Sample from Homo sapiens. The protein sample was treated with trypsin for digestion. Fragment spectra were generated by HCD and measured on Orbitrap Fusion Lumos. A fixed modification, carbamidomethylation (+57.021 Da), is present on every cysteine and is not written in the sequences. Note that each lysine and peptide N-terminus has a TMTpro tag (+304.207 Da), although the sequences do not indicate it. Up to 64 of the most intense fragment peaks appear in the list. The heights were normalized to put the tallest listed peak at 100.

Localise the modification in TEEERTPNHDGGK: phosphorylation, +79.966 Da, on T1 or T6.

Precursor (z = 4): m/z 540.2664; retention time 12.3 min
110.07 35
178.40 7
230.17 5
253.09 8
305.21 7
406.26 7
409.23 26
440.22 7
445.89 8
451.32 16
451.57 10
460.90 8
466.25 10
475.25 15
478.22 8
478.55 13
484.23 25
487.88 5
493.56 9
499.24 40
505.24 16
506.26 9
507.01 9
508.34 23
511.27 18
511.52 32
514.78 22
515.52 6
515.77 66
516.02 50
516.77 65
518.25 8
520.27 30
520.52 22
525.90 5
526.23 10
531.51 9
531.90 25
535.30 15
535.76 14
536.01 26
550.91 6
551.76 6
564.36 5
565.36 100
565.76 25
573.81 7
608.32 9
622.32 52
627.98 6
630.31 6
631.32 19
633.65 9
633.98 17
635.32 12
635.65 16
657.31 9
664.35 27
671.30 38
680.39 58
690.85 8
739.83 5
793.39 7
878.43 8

The peptide is TEEERT[Phospho]PNHDGGK, with the modification on T6. T6 fits b5++ at 475.25, b2 at 535.30 and b3 at 664.35; the alternative, T1, fails to.

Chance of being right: 0.99
Assigned peaks:
  110.07 imm H
  253.09 internal HD
  305.21 whole tag
  406.26 b1
  409.23 y5++
  451.32 y1
  466.25 y6++
  475.25 b5++
  493.56 b9+++
  506.26 y7-NH3++
  508.34 y2
  514.78 y7++
  515.77 precursor-H3PO4++++
  516.02 precursor-H3PO4++++ iso1
  516.77 b6-H3PO4++
  531.90 b10+++
  535.30 b2
  535.76 precursor-H2O++++
  536.01 precursor-NH3++++
  550.91 b11+++
  565.36 y3
  565.76 b6++
  622.32 b8-H3PO4++
  664.35 b3
  671.30 b8++
  680.39 y4
  690.85 b9-H3PO4++
  739.83 b9++
  793.39 b4